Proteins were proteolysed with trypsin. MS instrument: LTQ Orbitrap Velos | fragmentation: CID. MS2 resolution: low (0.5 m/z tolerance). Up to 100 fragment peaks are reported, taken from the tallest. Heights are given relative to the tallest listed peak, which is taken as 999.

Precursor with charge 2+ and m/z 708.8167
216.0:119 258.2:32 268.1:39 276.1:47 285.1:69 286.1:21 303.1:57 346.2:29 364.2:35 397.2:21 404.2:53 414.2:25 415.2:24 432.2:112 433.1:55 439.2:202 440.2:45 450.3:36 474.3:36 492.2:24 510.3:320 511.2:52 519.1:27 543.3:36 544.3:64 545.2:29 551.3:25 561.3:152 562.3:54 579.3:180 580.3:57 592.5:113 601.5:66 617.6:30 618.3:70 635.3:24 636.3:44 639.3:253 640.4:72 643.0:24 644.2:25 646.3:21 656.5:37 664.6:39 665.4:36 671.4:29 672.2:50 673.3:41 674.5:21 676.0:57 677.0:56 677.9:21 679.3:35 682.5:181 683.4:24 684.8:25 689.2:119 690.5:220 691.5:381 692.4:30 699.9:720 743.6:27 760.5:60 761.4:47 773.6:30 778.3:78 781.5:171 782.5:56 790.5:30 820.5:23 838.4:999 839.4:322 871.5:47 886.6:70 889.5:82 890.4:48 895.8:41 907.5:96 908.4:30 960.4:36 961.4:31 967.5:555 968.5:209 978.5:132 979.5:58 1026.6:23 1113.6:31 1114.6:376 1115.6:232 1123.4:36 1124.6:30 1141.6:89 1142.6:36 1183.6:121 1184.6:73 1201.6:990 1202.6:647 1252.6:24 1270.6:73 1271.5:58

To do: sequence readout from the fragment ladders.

Precursor record: m/z 708.8167 | charge 2+ | neutral mass 1415.619 Da.

y series, read from the C-terminus, starting from water plus a proton (19.018):
y? 439.2: +420.2 = a gap, left open
y? 510.3: +71.1 = A
y? 639.3: +129.0 = E
y? 781.5: +142.2 = perhaps A + A
y? 838.4: +56.9 = G
y? 967.5: +129.1 = E
y? 1114.6: +147.1 = F
y? 1201.6: +87.0 = S
End of the y ladder to MH+: 215.0 = a gap consistent with K/Q + S, or N + T

Beginning at a proton (1.007), read the b ions from the N-terminus:
b2 216.0: +215.0 = a gap consistent with K/Q + S, or N + T
b3 303.1: +87.1 = S
b4 450.3: +147.2 = F
b5 579.3: +129.0 = E
b6 636.3: +57.0 = G
b8 778.3: +142.0 = perhaps A + A
b9 907.5: +129.2 = E
b10 978.5: +71.0 = A
b11 1141.6: +163.1 = Y
b12 1270.6: +129.0 = E
Going from the last b ion to the whole peptide (MH+ minus water): 128.0 = K/Q

Combined: {215.0}SFEG{142.0}EAYE(K/Q). These steps give only the mass of each gap.

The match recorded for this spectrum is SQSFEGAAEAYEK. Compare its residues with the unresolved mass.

215.0: SQ, 215.091 by calculation
142.0: AA, 142.074 by calculation
Its calculated mass is 1415.620 Da, and the precursor gives 1415.619.

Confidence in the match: 99%
Explained peaks:
b_2	216.0
y_2-H2O	258.2
b_3	303.1
b_4-H2O	432.2
y_3	439.2
y_3 isotope	440.2
b_4	450.3
y_4	510.3
y_4 isotope	511.2
a_5	551.3
b_5-H2O	561.3
b_5	579.3
b_5 isotope	580.3
y_11-H2O++	592.5
b_6-H2O	618.3
b_6	636.3
y_5	639.3
y_5 isotope	640.4
b_7-H2O	689.2
p-H2O++	699.9
b_8	778.3
y_7	781.5
y_7 isotope	782.5
y_8-H2O	820.5
y_8	838.4
y_8 isotope	839.4
b_9-H2O	889.5
b_9	907.5
b_9 isotope	908.4
b_10-H2O	960.4
y_9	967.5
y_9 isotope	968.5
b_10	978.5
b_10 isotope	979.5
y_10	1114.6
y_10 isotope	1115.6
b_11-H2O	1123.4
b_11	1141.6
b_11 isotope	1142.6
y_11-H2O	1183.6
y_11	1201.6
y_11 isotope	1202.6
b_12	1270.6
b_12 isotope	1271.5